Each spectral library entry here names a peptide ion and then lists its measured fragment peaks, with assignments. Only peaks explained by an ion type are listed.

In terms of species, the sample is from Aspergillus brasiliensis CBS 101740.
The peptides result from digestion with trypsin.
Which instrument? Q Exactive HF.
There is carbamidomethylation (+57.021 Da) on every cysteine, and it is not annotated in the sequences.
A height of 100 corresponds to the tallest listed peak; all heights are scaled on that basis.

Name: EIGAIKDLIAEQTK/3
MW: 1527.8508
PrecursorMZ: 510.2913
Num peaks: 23
129.066 33 internal GA
129.102 81 y1-H2O
147.112 20 y1
171.112 15 internal IG
173.093 17 internal AE-CO
201.086 15 internal AE
215.139 100 a2
225.122 15 b2-H2O
242.187 17 internal IK
248.161 26 y2
353.182 29 b4-H2O
357.211 21 internal IKD
359.190 30 y3-NH3
487.246 19 y4-H2O
505.261 22 y4
576.299 99 y5
643.872 19 y12++
689.380 33 y6
709.387 65 b7-H2O
802.456 16 y7
822.466 46 b8-H2O
917.490 23 y8
1045.574 19 y9
Conf.: 0.99

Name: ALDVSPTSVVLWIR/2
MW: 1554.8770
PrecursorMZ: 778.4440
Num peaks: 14
157.133 23 a2
175.119 16 y1
185.128 22 b2
187.108 18 internal VS
229.117 13 internal LD
288.202 16 y2
300.153 60 b3
587.361 10 y4
686.436 13 y5
951.501 14 b10-H2O
973.574 16 y8
1070.638 100 y9
1157.680 65 y10
1371.752 21 y12
Conf.: 0.99